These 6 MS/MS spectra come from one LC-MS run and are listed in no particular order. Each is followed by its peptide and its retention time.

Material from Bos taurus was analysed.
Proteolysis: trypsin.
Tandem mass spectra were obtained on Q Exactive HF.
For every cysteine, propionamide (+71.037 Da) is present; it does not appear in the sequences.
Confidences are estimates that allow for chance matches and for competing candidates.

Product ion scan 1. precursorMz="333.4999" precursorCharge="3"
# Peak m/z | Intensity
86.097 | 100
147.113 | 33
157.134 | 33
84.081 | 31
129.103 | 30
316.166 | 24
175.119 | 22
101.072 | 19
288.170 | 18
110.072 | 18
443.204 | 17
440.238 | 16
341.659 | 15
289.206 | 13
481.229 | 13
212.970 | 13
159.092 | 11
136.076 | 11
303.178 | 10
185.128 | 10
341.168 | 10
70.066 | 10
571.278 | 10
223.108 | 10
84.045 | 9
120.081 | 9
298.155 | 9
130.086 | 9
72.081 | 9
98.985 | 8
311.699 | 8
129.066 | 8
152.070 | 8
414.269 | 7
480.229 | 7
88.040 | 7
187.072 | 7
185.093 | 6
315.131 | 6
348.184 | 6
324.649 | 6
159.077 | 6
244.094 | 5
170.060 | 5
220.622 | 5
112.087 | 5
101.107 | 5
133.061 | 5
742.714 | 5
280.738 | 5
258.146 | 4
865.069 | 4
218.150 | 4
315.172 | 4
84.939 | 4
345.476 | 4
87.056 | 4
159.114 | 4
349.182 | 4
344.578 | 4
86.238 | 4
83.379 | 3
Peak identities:
175.119	y1 +R
303.178	y2 +Q
440.238	y3 +H
220.622	y3(2+)
571.278	y4 +M
443.204	y7(2+) +ADQ
185.128	b2 +LA
341.659	y5-NH3(2+)
157.134	a2
315.131	internal ADQ
84.045	imm(Q-NH3)
86.097	imm(L/I)
88.040	imm(D)
101.072	imm(Q)
110.072	imm(H)
112.087	imm(R-NH3)
ID: LADQMHQR (0.99)
Eluted at 12.6 min

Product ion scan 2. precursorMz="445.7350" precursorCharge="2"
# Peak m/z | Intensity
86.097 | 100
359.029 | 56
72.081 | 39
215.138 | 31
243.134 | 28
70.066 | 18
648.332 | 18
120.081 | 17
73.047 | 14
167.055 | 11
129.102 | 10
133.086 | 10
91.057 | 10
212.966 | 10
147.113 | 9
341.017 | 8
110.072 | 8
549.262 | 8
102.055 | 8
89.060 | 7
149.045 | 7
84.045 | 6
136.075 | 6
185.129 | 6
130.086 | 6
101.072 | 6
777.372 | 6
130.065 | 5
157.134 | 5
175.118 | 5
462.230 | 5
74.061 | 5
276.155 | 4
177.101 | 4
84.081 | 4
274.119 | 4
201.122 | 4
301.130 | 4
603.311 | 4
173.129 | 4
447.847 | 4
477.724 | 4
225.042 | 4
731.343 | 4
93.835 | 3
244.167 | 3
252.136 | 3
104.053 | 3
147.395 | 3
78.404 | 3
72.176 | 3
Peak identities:
147.113	y1 +K
276.155	y2 +E
462.230	y3 +W
549.262	y4 +S
648.332	y5 +V
777.372	y6 +E
243.134	b2 +LE
129.102	y1-H2O
130.086	y1-NH3
215.138	a2
274.119	internal SW
72.081	imm(V)
84.045	imm(E-H2O)
84.081	imm(K-NH3)
86.097	imm(L/I)
102.055	imm(E)
ID: LEVSWEK (0.99)
Eluted at 43.3 min

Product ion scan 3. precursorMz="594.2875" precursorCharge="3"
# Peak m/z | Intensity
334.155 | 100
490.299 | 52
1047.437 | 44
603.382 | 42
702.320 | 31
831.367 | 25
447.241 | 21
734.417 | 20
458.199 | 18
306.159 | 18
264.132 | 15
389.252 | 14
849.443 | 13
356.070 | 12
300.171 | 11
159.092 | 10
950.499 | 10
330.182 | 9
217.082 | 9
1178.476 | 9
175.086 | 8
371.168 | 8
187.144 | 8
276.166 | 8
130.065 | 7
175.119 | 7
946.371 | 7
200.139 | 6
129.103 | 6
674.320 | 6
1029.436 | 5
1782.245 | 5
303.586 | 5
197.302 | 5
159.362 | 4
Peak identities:
175.119	y1 +R
276.166	y2 +T
389.252	y3 +L
490.299	y4 +T
603.382	y5 +L
734.417	y6 +M
849.443	y7 +D
950.499	y8 +T
371.168	b3 +[Acetyl]-GDR
458.199	b4 +S
702.320	b6 +PF
831.367	b7 +E
1047.437	b9 +TD
1178.476	b10 +M
1029.436	b9-H2O
217.082	internal TD
ID: [Acetyl]-GDRSPFETDMLTLTR (0.99)
Eluted at 77.2 min

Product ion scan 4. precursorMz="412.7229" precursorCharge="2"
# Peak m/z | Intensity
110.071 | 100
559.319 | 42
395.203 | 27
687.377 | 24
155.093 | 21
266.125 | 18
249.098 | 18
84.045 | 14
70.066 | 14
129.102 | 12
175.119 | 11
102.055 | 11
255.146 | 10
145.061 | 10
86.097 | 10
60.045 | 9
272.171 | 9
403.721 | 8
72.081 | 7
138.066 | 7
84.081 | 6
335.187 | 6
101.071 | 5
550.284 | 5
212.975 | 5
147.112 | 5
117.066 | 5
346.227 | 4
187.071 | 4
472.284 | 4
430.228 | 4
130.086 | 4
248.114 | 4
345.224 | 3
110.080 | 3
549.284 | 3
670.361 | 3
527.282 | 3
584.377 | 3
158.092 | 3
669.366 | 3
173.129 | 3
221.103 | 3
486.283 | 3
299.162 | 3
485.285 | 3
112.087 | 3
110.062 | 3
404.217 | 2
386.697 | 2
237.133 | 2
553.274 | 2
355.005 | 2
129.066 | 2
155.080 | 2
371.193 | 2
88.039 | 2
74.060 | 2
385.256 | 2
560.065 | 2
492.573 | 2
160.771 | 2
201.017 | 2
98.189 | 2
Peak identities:
175.119	y1 +R
272.171	y2 +P
385.256	y3 +L
472.284	y4 +S
559.319	y5 +S
687.377	y6 +Q
266.125	b2 +HQ
553.274	b5 +SSL
158.092	y1-NH3
255.146	y2-NH3
669.366	y6-H2O
335.187	y6-H2O(2+)
248.114	b2-H2O
249.098	b2-NH3
403.721	precursor-H2O(2+)
60.045	imm(S)
70.066	imm(P)
84.045	imm(Q-NH3)
86.097	imm(L/I)
101.071	imm(Q)
110.071	imm(H)
112.087	imm(R-NH3)
ID: HQSSLPR (0.99)
Eluted at 10.6 min

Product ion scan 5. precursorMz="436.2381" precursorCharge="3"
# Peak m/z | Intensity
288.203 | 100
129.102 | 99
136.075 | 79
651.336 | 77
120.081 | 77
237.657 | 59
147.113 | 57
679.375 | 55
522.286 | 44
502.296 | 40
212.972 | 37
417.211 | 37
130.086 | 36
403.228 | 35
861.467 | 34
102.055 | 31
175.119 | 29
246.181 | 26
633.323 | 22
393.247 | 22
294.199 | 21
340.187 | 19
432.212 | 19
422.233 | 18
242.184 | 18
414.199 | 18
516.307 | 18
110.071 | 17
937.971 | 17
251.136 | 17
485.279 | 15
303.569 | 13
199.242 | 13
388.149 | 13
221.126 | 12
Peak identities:
175.119	y1 +R
288.203	y2 +L
403.228	y3 +D
516.307	y4 +I
679.375	y5 +Y
340.187	y5(2+)
432.212	b5
414.199	b5-H2O
136.075	imm(Y)
ID: SGLSSPVYIDLR (0.99)
Eluted at 64.2 min

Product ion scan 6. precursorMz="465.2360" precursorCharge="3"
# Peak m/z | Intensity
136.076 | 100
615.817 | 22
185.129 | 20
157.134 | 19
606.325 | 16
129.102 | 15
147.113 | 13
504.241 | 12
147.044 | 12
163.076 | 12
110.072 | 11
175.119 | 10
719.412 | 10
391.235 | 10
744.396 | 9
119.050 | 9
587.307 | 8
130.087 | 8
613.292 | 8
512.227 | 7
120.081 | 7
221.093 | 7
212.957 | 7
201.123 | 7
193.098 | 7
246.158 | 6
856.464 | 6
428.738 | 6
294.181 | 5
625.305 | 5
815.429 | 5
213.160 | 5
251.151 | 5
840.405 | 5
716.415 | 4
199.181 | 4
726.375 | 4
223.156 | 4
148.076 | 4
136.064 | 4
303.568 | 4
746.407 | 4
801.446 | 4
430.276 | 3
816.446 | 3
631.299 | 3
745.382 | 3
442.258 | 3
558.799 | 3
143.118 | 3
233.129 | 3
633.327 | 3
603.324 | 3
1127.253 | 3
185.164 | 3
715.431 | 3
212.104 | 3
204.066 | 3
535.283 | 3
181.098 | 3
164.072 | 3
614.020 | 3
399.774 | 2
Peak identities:
147.113	y1 +K
294.181	y2 +F
391.235	y3 +P
535.283	y5 +GS
606.325	y6 +A
719.412	y7 +I
856.464	y8 +H
428.738	y8(2+)
558.799	y10(2+) +PY
587.307	y11(2+) +G
615.817	y12(2+) +G
221.093	b2 +YG
129.102	y1-H2O
130.087	y1-NH3
193.098	a2
157.134	internal IA-CO
185.129	internal IA
212.104	internal GGP
223.156	internal HI-CO
251.151	internal HI
110.072	imm(H)
120.081	imm(F)
136.076	imm(Y)
ID: YGGPYHIAGSPFK (0.99)
Eluted at 48.8 min